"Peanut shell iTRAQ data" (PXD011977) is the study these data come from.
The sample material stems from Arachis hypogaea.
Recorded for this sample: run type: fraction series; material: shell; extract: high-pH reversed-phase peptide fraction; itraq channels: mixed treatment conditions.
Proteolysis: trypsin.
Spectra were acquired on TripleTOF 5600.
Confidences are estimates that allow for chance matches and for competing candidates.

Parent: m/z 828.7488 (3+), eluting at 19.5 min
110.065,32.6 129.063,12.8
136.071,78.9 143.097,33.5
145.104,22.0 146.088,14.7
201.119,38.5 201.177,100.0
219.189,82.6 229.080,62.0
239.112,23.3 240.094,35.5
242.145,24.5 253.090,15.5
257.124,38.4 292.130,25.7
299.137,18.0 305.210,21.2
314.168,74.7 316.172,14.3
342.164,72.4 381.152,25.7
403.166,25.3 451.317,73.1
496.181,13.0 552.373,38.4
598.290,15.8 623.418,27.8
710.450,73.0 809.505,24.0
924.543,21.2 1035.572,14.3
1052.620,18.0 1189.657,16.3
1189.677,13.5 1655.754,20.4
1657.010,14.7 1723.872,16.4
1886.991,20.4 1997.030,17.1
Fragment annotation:
y1: 451.317
y2: 552.373
y3: 623.418
y4: 710.450
y5: 809.505
y6: 924.543
y8: 1189.657
y12: 1723.872
b2: 229.080
b3: 342.164
b5: 598.290
y7-NH3: 1035.572
a3: 314.168
internal QDH: 381.152
internal DHQD: 496.181
Proposed peptide: [+42.0106]-ADIQQYYQQDHQDVSATK[+304.2054] 99%
Elemental formula: C100[13C]7H162N29[15N]O38 | Calculated mass: 2483.1872 Da | Precursor mass error: +15.1 ppm | Share of listed intensity explained: 43% | Backbone bonds with an ion: 11 of 17